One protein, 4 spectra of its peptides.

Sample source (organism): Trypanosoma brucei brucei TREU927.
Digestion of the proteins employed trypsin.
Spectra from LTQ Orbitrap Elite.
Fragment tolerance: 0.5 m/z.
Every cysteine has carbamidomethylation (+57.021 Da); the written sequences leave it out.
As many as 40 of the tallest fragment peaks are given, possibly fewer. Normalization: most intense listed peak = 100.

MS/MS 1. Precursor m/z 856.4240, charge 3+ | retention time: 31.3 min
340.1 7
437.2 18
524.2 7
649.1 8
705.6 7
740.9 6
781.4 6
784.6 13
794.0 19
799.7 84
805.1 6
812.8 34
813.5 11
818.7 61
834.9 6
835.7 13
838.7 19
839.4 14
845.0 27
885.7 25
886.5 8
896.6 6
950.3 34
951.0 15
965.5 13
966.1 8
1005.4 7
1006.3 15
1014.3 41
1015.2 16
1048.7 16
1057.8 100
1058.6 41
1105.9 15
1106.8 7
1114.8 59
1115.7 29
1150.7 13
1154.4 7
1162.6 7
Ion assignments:
m/z 896.6: y8
m/z 649.1: y11^2+
m/z 740.9: y13^2+
m/z 784.6: y14^2+
m/z 834.9: y15^2+
m/z 885.7: y16^2+
m/z 950.3: y17^2+
m/z 1057.8: y19^2+
m/z 1114.8: y20^2+
m/z 799.7: y22^3+
m/z 818.7: y23^3+
m/z 340.1: b5
m/z 965.5: b19^2+
m/z 1162.6: b23^2+
m/z 1048.7: y19-H2O^2+
m/z 437.2: b6-NH3
m/z 524.2: b7-NH3
m/z 781.4: b9-NH3
m/z 1014.3: y18^2+ or b20^2+
Candidate: GGGPANSQETTSALREDEEPLIAPK 99%

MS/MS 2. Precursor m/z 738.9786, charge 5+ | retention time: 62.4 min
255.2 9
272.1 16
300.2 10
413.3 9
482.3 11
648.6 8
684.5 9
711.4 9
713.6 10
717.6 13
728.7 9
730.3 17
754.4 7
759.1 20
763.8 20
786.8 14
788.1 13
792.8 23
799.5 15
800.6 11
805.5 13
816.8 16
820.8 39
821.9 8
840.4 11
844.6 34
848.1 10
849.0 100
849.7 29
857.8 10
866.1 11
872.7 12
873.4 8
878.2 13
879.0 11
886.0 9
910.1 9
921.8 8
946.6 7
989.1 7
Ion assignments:
m/z 482.3: y4
m/z 684.5: y6
m/z 799.5: y7
m/z 946.6: y8
m/z 759.1: y13^2+
m/z 866.1: y15^2+
m/z 300.2: b2
m/z 413.3: b3
m/z 820.8: b13^2+
m/z 792.8: b20^3+
m/z 754.4: b6-H2O
m/z 272.1: a2
Candidate: WLLIDMRPNHYISPSHTLLSPCLFDTTAVHR 99%

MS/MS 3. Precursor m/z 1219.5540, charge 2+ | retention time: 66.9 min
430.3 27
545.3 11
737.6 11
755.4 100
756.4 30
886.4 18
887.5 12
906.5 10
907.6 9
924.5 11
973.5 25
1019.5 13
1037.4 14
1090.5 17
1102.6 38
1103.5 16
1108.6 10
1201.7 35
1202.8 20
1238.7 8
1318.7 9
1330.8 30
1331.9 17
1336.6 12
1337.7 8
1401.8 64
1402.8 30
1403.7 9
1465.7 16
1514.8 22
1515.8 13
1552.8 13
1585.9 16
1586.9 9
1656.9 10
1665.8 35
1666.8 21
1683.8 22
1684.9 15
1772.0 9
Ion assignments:
m/z 430.3: y4
m/z 545.3: y5
m/z 755.4: y7
m/z 886.4: y8
m/z 973.5: y9
m/z 1102.6: y10
m/z 1201.7: y11
m/z 1330.8: y12
m/z 1401.8: y13
m/z 1514.8: y14
m/z 1585.9: y15
m/z 1656.9: y16
m/z 1772.0: y17
m/z 924.5: b9
m/z 1037.4: b10
m/z 1108.6: b11
m/z 1336.6: b13
m/z 1465.7: b14
m/z 1552.8: b15
m/z 1683.8: b16
m/z 906.5: b9-H2O
m/z 1019.5: b10-H2O
m/z 1090.5: b11-H2O
m/z 1318.7: b13-H2O
m/z 1665.8: b16-H2O
m/z 756.4: y7 isotope
m/z 887.5: y8 isotope
m/z 1103.5: y10 isotope
m/z 1202.8: y11 isotope
m/z 1331.9: y12 isotope
m/z 1337.7: b13 isotope
m/z 1402.8: y13 isotope
m/z 1515.8: y14 isotope
m/z 1586.9: y15 isotope
m/z 1666.8: b16-H2O isotope
m/z 1684.9: b16 isotope
Candidate: TGDETYDAALAEVESMPIDPDAK 99%

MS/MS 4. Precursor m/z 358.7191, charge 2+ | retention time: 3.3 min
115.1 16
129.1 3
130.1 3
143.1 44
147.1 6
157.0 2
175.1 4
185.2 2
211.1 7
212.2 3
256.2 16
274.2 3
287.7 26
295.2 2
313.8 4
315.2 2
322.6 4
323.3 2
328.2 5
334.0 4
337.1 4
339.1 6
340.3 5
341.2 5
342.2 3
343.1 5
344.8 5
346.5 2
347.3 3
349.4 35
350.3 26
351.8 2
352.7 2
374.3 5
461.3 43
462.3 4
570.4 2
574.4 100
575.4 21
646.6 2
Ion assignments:
m/z 147.1: y1
m/z 374.3: y3
m/z 461.3: y4
m/z 574.4: y5
m/z 287.7: y5^2+
m/z 143.1: b2
m/z 256.2: b3
m/z 343.1: b4
m/z 570.4: b6
m/z 129.1: y1-H2O
m/z 115.1: a2
m/z 315.2: a4
m/z 349.4: precursor-H2O^2+
m/z 462.3: y4 isotope
m/z 575.4: y5 isotope
Candidate: AAISVQK 98%

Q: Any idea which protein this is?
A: RNA editing associated helicase 2 (REH2, Q581T1).